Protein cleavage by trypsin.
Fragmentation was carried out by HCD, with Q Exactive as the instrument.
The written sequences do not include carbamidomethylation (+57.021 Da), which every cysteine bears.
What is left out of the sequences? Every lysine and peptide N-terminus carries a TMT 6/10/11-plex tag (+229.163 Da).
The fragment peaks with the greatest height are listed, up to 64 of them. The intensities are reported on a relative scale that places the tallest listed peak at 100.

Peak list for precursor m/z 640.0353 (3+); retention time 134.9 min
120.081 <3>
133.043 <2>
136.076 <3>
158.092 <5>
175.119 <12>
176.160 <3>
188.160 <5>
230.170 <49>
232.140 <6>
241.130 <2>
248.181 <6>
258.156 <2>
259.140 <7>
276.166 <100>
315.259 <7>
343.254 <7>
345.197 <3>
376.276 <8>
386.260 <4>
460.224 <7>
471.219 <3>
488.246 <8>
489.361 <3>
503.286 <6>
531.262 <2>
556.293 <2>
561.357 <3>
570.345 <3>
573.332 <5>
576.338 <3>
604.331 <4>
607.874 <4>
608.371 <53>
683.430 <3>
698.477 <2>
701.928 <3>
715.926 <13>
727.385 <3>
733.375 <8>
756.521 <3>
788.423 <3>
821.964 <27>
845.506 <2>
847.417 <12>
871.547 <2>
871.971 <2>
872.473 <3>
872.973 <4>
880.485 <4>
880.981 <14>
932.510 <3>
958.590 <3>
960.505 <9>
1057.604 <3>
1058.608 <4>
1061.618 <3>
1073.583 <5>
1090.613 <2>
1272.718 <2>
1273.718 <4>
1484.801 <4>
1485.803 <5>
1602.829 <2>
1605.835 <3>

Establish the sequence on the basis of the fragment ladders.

The precursor at m/z 640.0353, charge 3+, has a neutral mass of 1917.084 Da.

y-ion series, C-terminus onward, starting at 19.018 (water plus a proton):
y1 175.119: +156.101 = R
y2 276.166: +101.047 = T
y4 488.246: +212.080 = possibly D + P
y5 845.506: +357.260 = K(+229.16)
y6 958.590: +113.084 = L/I
What remains between the final y ion and the whole peptide (MH+)? 959.50 = a stretch of undetermined residues

Here is the b series, read from the N-terminus and starting from a proton (1.007):
b1 343.254: +342.247 = L/I with the terminal +229.16
b2 503.286: +160.032 = C(+57.02)
b3 604.331: +101.045 = T
b4 733.375: +129.044 = E
b5 847.417: +114.042 = N
b6 960.505: +113.088 = L/I
b7 1073.583: +113.078 = L/I

Result: LCTENLLK<gap 212.080>TR, incomplete where a mass is shown. L is written for L/I.

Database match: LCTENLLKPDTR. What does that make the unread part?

- PD: calculated 212.080, observed 212.080
Peptide mass: 1917.076 Da (calculated).

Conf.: 0.99
Matched peaks: 133.043 Imm-C(cam) | 158.092 y1-NH3 | 175.119 y1 | 230.170 whole tag | 258.156 y2-H2O | 259.140 y2-NH3 | 276.166 y2 | 315.259 a1 | 343.254 b1 | 471.219 y4-NH3 | 488.246 y4 | 503.286 b2 | 570.345 int KPD | 576.338 a3 | 604.331 b3 | 683.430 int LKPD | 698.477 int NLLK | 715.926 b8(2+) | 733.375 b4 | 788.423 y11(2+) | 821.964 b10(2+) | 845.506 y5 | 847.417 b5 | 932.510 a6 | 958.590 y6 | 960.505 b6 | 1073.583 b7